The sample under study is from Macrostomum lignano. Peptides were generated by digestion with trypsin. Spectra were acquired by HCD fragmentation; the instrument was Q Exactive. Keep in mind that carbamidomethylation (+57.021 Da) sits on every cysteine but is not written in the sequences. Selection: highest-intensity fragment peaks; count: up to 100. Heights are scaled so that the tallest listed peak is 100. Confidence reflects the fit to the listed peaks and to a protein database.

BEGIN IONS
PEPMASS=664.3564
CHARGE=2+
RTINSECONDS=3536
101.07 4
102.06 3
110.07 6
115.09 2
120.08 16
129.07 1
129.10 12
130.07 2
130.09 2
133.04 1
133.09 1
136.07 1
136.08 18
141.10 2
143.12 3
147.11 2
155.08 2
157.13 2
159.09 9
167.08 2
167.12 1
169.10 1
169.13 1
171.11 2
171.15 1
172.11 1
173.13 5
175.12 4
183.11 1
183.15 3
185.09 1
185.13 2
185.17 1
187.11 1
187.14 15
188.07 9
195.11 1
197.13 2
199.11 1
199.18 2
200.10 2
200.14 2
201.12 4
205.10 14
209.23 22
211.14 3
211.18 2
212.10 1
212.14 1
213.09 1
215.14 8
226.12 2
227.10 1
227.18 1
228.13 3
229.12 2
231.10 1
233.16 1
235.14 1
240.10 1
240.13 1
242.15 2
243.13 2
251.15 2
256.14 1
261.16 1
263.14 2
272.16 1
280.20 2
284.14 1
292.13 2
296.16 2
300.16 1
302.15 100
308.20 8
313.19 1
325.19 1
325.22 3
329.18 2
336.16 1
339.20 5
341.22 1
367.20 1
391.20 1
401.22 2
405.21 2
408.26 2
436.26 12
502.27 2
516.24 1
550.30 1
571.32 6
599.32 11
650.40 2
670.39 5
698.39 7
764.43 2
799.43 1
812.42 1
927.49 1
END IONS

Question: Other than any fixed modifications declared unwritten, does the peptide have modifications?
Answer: The answer is no.

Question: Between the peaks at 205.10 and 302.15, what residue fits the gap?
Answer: The distance between the peaks is 97.05, which fits the residue mass of proline (P), 97.05.

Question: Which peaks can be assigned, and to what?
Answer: {"205.10": "y1", "302.15": "y2", "401.22": "y3", "215.14": "b2", "329.18": "b3", "764.43": "b7", "927.49": "b8", "284.14": "y2-H2O", "197.13": "b2-H2O", "187.14": "a2", "167.12": "int PP-CO", "183.15": "int PL-CO", "195.11": "int PP", "200.14": "int LN-CO", "211.14": "int PL", "212.10": "int NP", "228.13": "int LN", "235.14": "int YV-CO", "242.15": "int LQ", "263.14": "int YV", "292.13": "int QY", "308.20": "int PPL", "325.19": "int LNP", "339.20": "int PLQ", "391.20": "int QYV", "405.21": "int LQY", "436.26": "int PPLQ", "502.27": "int PLQY", "599.32": "int PPLQY", "698.39": "int PPLQYV", "101.07": "immonium Q", "136.08": "immonium Y", "159.09": "immonium W"}

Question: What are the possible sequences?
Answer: TLNPPLQYVPW, probability 0.99